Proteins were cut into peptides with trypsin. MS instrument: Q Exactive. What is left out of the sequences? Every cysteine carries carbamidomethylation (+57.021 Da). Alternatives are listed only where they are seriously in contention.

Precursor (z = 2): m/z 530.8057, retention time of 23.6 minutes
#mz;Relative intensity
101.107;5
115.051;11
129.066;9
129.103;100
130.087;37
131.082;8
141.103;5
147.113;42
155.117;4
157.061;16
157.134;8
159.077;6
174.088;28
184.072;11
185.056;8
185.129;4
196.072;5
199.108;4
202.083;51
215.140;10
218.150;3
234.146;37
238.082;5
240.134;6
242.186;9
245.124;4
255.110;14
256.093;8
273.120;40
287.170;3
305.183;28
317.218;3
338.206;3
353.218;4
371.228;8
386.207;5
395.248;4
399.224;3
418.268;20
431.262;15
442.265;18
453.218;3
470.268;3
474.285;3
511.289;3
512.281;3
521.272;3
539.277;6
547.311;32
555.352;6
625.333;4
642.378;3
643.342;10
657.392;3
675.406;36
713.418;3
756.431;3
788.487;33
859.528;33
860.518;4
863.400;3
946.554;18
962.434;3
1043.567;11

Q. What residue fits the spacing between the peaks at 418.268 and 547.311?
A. Between the peaks lies a gap of 129.043, matching glutamate (E), for which the residue mass is 129.043.

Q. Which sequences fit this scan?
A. NSALKEIASK - firm

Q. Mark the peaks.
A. 101.107 -> immonium K; 129.103 -> y1-H2O; 130.087 -> y1-NH3; 131.082 -> int. SA-CO; 147.113 -> y1; 157.134 -> int. AL-CO; 159.077 -> int. SA; 174.088 -> a2; 184.072 -> b2-H2O; 185.056 -> b2-NH3; 185.129 -> int. AL; 202.083 -> b2; 234.146 -> y2; 242.186 -> int. LK; 245.124 -> a3; 255.110 -> b3-H2O; 256.093 -> b3-NH3; 273.120 -> b3; 287.170 -> y3-H2O; 305.183 -> y3; 338.206 -> y6^2+; 353.218 -> int. LKE-H2O; 371.228 -> int. LKE; 386.207 -> b4; 418.268 -> y4; 442.265 -> int. ALKE; 547.311 -> y5; 625.333 -> b6-H2O; 643.342 -> b6; 657.392 -> y6-H2O; 675.406 -> y6; 756.431 -> b7; 788.487 -> y7; 859.528 -> y8; 946.554 -> y9

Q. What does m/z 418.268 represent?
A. The peak at m/z 418.268 belongs to y4, i.e. the last 4 residues (IASK), charge 1+.

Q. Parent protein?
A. Arginine--tRNA ligase (argS, A0AA87TEW0, Treponema medium), residues 405 to 414.